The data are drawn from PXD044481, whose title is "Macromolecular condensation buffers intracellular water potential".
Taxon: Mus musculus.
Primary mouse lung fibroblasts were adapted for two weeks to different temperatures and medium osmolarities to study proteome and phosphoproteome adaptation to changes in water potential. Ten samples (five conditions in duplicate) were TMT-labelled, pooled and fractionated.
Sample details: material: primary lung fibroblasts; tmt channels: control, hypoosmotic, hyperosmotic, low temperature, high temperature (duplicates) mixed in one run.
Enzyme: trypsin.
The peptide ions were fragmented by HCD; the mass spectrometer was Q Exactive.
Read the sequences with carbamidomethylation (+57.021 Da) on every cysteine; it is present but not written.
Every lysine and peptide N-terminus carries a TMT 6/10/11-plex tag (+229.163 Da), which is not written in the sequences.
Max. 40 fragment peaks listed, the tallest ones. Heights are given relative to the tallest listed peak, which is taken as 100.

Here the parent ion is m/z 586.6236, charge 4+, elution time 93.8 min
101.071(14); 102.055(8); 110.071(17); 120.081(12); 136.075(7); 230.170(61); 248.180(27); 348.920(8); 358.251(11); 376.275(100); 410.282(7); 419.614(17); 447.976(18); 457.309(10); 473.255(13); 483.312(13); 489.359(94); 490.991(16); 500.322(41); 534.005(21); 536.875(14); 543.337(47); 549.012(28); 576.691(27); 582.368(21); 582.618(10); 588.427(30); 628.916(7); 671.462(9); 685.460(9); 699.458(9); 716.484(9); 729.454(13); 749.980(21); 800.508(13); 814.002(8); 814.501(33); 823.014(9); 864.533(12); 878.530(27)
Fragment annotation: y_1 = 376.275, y_2 = 489.359, cleaved tag = 230.170, b_8^3 = 543.337, b_7^3 = 500.322, b_8^2 = 814.501, y_3 = 588.427, b_9^2 = 878.530, b_7^2 = 749.980, precursor-NH3^4 = 582.368, b_5^3 = 419.614, b_3^2 = 536.875, imm Q = 101.071, b_6^3 = 457.309, precursor-NH3^4 isotope = 582.618, b_6^2 = 685.460, y_4 = 716.484, y_4-NH3 = 699.458, imm E = 102.055, b_5^2 = 628.916
Sequence: KQKPSLEEQVIK (prob. 0.99)
Bond coverage: 8 of 11
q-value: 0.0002
Taxon: Mus musculus
Stretches of unproven order: K1-K3, P4-S5